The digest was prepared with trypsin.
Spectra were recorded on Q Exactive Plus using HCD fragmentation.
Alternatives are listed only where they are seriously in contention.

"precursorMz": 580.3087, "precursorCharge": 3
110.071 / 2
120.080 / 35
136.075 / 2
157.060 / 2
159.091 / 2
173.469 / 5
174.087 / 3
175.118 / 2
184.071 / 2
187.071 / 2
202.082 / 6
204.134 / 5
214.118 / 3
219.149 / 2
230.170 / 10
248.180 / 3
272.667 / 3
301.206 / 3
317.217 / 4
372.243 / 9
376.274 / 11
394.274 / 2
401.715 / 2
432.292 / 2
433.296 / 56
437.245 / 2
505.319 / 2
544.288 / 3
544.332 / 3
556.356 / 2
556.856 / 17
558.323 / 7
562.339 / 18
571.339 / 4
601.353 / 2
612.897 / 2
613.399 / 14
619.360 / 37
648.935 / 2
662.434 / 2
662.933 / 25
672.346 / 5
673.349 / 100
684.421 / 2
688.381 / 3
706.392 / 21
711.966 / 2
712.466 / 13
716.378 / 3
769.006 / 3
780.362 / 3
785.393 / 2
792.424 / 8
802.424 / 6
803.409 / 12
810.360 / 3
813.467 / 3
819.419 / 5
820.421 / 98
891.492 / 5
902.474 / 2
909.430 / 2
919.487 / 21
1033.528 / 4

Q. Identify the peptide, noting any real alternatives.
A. [TMT6plex]-AAWDFVNSGEGK[TMT6plex]
Chance of being right: 99%

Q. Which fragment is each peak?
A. 673.349 -> b(4)+, 820.421 -> b(5)+, 433.296 -> y(2)+, 619.360 -> y(4)+, 120.080 -> imm. F, 919.487 -> b(6)+, 706.392 -> y(5)+, 562.339 -> y(3)+, 803.409 -> y(6)-NH3+, 376.274 -> y(1)+, 230.170 -> tag ion, 372.243 -> b(2)+, 792.424 -> a(5)+, 558.323 -> b(3)+, 202.082 -> internal NS, 891.492 -> a(6)+, 1033.528 -> b(7)+, 174.087 -> internal NS-CO, 301.206 -> b(1)+, 688.381 -> y(5)-H2O+, 272.667 -> y(3)-H2O++, 214.118 -> internal VN, 544.332 -> y(3)-H2O+, 601.353 -> y(4)-H2O+, 187.071 -> internal GE, 902.474 -> y(7)-NH3+, 159.091 -> imm. W, 184.071 -> internal NS-H2O, 401.715 -> y(6)-H2O++

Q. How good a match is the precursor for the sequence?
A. The theoretical value, m/z 580.3103, yields a relative error of -2.8 ppm.

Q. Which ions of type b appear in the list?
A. b1, b2, b3, b4, b5, b6 and b7.

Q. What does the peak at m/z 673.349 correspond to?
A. m/z 673.349 is labelled b(4)+, which refers to the first 4 residues (AAWD), charge 1+.